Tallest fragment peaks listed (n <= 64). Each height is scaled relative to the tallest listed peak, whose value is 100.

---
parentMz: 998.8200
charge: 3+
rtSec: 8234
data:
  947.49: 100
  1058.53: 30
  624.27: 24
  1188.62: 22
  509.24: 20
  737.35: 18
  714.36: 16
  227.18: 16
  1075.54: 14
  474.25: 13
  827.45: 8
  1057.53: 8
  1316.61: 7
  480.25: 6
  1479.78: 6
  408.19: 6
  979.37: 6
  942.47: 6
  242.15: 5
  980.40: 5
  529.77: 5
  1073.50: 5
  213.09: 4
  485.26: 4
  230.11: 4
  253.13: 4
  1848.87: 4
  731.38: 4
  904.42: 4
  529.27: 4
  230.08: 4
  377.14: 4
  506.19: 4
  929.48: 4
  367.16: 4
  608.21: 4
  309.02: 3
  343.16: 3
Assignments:
227.18 → b(2)
230.08 → internal DN
230.11 → internal TQ
242.15 → internal QL
343.16 → internal DNL
377.14 → internal FDN
408.19 → y(3)
474.25 → y(8)^2
485.26 → b(4)
506.19 → internal NEFD
509.24 → y(4)
529.27 → y(9)-H2O^2
529.77 → y(9)-NH3^2
624.27 → y(5)
714.36 → b(6)
737.35 → y(6)
827.45 → b(7)
929.48 → y(8)-H2O
942.47 → b(8)
947.49 → y(8)
1057.53 → y(9)-H2O
1058.53 → y(9)-NH3
1073.50 → b(9)
1075.54 → y(9)
1188.62 → y(10)
1316.61 → b(11)
Best hit: LLEETQLDMNEFDNLLQPIIDTC(cam)TK selected as M+1 [75%] or LLEETQLDMNEFDN(deam)LLQPIIDTC(cam)TK [10%]
Organism: Homo sapiens; Precursor neutral mass: 2993.438 Da (M+1 peak)

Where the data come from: The biological material was derived from Homo sapiens. Recorded for this sample: material: cord blood-derived erythroid cells; fraction: SCX fraction 2; method: Q Exactive, label-free. Protease used: trypsin. Which fragmentation method? HCD.